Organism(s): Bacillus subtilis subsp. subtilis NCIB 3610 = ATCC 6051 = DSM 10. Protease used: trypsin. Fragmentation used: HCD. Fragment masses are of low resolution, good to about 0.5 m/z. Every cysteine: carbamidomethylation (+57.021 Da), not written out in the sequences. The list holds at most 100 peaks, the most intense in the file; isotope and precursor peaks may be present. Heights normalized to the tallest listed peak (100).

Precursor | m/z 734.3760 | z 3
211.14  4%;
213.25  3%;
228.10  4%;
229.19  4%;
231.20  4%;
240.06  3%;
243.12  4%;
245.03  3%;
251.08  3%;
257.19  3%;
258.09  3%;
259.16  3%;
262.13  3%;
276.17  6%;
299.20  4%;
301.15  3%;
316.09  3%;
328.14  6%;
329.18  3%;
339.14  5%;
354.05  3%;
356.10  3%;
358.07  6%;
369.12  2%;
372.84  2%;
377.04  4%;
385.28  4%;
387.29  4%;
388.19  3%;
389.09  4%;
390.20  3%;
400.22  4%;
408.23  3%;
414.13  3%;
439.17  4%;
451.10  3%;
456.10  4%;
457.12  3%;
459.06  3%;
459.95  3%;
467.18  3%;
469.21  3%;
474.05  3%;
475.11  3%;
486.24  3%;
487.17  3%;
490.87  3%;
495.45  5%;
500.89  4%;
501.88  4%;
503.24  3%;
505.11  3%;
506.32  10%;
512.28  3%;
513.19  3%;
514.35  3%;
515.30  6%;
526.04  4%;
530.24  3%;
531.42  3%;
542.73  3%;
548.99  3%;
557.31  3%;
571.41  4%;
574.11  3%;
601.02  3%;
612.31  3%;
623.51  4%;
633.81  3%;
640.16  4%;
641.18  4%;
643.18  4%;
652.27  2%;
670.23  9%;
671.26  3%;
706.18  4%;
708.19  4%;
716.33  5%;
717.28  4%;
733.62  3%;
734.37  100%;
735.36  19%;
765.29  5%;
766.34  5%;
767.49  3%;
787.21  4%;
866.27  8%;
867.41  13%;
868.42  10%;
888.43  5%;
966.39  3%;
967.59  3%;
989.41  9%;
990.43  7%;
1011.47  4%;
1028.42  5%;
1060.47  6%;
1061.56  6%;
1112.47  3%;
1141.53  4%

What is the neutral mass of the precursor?
Evaluating 3 × (m/z − 1.00728) gives 2200.106 Da.

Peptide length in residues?
19 amino acid residues.

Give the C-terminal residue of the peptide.
R, arginine.

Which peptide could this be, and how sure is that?
KYGHDEIGQLATTFNHLTR
P(correct): 0.99

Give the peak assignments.
258.09 → y2-H2O
276.17 → y2
301.15 → b5++
389.09 → y3
469.21 → b4-NH3
486.24 → b4
495.45 → y8++
571.41 → b10++
640.16 → y5
708.19 → b13++
888.43 → y7
989.41 → y8
990.43 → y8 M+1
1028.42 → b9
1060.47 → y9
1141.53 → b10

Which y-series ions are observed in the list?
y2, y3, y5, y7, y8 and y9.

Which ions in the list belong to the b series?
b4, b5, b9, b10 and b13.

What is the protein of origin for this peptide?
Sensor histidine kinase WalK (walK, Q45614), residues 231 to 249.